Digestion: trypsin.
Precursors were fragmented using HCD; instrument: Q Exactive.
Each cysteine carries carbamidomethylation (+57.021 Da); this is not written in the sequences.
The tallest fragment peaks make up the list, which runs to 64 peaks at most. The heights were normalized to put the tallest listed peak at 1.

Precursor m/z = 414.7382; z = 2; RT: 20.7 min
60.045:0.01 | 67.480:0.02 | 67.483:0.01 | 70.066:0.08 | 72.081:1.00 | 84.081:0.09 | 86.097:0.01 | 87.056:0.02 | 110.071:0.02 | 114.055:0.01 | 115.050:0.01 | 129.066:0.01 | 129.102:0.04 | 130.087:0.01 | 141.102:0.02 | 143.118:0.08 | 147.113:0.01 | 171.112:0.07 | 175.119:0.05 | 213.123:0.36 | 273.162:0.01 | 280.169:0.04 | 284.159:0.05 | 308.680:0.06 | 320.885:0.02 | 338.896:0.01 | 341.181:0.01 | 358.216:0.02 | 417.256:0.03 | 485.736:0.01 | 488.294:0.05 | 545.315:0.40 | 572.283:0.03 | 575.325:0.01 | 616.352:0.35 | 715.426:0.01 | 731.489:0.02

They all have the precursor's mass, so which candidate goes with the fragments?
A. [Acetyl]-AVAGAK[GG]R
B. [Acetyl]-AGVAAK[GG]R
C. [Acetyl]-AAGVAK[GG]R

Choose A, [Acetyl]-AVAGAK[GG]R. Compare the matched b and y ions: 13 for A, 8 for B and 7 for C.

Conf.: almost certain
Fragment annotation:
72.081  immonium V
114.055  b1
129.066  int(AG)
143.118  int(VA-CO)
171.112  int(VA)
175.119  y1
213.123  b2
273.162  y4²⁺
284.159  b3
308.680  y5²⁺
341.181  b4
358.216  y6²⁺
417.256  y2
488.294  y3
545.315  y4
616.352  y5
715.426  y6